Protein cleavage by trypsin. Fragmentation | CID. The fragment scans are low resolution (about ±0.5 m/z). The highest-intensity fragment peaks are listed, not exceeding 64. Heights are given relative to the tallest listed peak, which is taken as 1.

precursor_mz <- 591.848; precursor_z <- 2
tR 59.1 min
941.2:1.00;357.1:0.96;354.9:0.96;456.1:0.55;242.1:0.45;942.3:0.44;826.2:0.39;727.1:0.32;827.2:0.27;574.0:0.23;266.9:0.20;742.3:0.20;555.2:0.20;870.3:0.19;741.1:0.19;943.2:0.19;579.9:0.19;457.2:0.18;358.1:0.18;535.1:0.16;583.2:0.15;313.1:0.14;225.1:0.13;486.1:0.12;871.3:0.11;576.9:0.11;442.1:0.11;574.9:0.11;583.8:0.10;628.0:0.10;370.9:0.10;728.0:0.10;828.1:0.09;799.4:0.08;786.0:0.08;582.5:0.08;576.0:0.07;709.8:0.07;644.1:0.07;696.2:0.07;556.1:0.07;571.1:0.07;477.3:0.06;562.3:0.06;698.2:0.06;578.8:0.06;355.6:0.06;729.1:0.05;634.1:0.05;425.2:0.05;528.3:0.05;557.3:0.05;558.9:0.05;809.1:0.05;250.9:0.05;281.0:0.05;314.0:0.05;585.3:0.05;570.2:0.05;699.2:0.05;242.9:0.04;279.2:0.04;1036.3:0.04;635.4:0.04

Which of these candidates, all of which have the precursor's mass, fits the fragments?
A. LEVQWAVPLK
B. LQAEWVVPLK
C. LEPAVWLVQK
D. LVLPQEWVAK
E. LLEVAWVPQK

Which one? B, LQAEWVVPLK.

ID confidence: almost certain
Marked peaks: 225.1 [b2-NH3], 242.1 [b2 or y2-H2O], 313.1 [b3], 357.1 [y3], 358.1 [y3+i], 425.2 [b4-NH3], 442.1 [b4], 456.1 [y4], 457.2 [y4+i], 535.1 [y9^2], 555.2 [y5], 556.1 [y5+i], 628.0 [b5], 727.1 [b6], 728.0 [b6+i], 741.1 [y6], 809.1 [b7-NH3], 826.2 [b7], 870.3 [y7], 871.3 [y7+i], 941.2 [y8], 942.3 [y8+i], 1036.3 [b9]